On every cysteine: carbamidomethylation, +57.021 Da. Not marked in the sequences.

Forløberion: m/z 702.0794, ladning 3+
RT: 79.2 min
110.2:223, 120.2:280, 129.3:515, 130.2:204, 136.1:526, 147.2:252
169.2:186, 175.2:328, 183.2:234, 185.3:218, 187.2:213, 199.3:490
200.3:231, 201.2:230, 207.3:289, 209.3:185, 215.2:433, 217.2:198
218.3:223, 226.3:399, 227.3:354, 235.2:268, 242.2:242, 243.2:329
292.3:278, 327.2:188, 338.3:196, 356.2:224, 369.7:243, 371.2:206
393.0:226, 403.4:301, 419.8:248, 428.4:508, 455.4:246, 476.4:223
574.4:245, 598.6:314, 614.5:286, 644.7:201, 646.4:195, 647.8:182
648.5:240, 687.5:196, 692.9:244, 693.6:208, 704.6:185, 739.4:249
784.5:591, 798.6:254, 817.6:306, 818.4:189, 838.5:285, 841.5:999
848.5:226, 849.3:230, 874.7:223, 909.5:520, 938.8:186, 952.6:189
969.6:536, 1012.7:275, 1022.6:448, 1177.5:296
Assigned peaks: y1 at 175.2, b2 at 226.3, y7^2 at 393.0, b8^2 at 419.8, b9^2 or y4-H2O at 455.4, y5 at 574.4, y11^2 at 598.6, y6 at 687.5, b7 at 739.4, y7 at 784.5, b8 at 838.5, y8 at 841.5, y17-H2O^2 at 874.7, b9 at 909.5, y9-NH3 at 952.6, y9 at 969.6, b10 at 1022.6
Sequences that fit:
  KPLNATNVALLQGPLTNALR - 99%
Modifications: none | Elemental formula: C93H162N28O27 | Calculated mass: 2103.2164 Da | Matched intensity: 34% | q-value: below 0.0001 | Protein match: Virion structural protein (SPN3US_0154, G5DEP7) | Residues: 25-44 | Organism: Salmonella phage

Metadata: Organism of origin: Salmonella phage SPN3US. Recorded for this sample: material: cells; medium: M9CA medium with glucose. Cleavage enzyme: trypsin. Instrument of acquisition: Orbitrap Fusion Lumos. Fragment masses are of low resolution, good to about 0.5 m/z.